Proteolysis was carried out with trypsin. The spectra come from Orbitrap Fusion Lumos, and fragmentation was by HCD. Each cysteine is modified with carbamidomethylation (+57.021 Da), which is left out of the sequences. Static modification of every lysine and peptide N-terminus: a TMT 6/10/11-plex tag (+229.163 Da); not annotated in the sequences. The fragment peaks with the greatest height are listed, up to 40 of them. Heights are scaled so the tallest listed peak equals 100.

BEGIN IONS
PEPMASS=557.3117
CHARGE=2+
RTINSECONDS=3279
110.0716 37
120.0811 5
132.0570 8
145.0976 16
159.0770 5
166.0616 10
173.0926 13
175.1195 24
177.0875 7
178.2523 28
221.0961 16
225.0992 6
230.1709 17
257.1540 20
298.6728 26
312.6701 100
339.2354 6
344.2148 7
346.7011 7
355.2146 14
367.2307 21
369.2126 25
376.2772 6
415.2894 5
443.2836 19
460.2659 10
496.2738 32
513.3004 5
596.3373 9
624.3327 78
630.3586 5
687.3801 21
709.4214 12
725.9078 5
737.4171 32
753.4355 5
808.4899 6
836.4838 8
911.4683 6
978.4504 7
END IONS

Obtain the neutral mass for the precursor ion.
Evaluating 2 × (m/z − 1.00728) gives 1112.609 Da.

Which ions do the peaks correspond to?
ion	m/z
y2	177.0875
b1	367.2307
b2	496.2738
b3	624.3327
b4	737.4171
b4(2+)	369.2126
b5	836.4838
y2-H2O	159.0770
b6-H2O(2+)	460.2659
a1	339.2354
a3	596.3373
a4	709.4214
a5	808.4899
imm. H	110.0716
intact tag	230.1709

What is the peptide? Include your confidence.
HEQLVTAS (confidence 99%)

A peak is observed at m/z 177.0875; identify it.
The peak at m/z 177.0875 is assigned to y2, which represents the last 2 residues (AS), charge 1+.

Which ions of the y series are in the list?
y2.

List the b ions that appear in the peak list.
b1, b2, b3, b4 and b5.

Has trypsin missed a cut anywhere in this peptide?
Zero missed sites.